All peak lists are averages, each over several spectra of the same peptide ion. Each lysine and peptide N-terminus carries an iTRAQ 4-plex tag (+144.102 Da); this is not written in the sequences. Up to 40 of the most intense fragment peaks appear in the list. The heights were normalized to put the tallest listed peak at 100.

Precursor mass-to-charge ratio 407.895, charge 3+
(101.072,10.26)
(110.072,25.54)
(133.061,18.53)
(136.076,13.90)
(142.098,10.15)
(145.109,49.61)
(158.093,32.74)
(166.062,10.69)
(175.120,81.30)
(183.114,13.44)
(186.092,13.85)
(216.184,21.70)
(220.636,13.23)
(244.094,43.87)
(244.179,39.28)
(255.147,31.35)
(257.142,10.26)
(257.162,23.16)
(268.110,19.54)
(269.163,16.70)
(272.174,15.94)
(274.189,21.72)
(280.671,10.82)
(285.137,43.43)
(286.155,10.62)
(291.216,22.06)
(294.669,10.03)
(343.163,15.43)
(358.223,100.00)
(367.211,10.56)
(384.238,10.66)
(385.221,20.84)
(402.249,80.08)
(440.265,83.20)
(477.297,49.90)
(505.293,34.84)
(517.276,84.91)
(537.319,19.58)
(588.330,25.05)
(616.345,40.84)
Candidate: VNFTVDQVR, 0.99
Elemental formula: C51[13C]3H88N15[15N]O16
Explained intensity: 65%
Peak assignments:
(101.072,10.26) [imm. Q]
(110.072,25.54) [?]
(133.061,18.53) [?]
(136.076,13.90) [?]
(142.098,10.15) [?]
(145.109,49.61) [intact tag]
(158.093,32.74) [y1-NH3]
(166.062,10.69) [?]
(175.120,81.30) [y1]
(183.114,13.44) [?]
(186.092,13.85) [?]
(216.184,21.70) [a1]
(220.636,13.23) [?]
(244.094,43.87) [internal DQ]
(244.179,39.28) [b1]
(255.147,31.35) [?]
(257.142,10.26) [?]
(257.162,23.16) [y2-NH3]
(268.110,19.54) [?]
(269.163,16.70) [?]
(272.174,15.94) [?]
(274.189,21.72) [y2]
(280.671,10.82) [?]
(285.137,43.43) [?]
(286.155,10.62) [?]
(291.216,22.06) [?]
(294.669,10.03) [?]
(343.163,15.43) [internal VDQ]
(358.223,100.00) [b2]
(367.211,10.56) [?]
(384.238,10.66) [y3-H2O]
(385.221,20.84) [y3-NH3]
(402.249,80.08) [y3]
(440.265,83.20) [?]
(477.297,49.90) [a3]
(505.293,34.84) [b3]
(517.276,84.91) [y4]
(537.319,19.58) [?]
(588.330,25.05) [b4-H2O]
(616.345,40.84) [y5]

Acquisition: The biological material was derived from Plasmodium falciparum. The peptide ions were fragmented by HCD.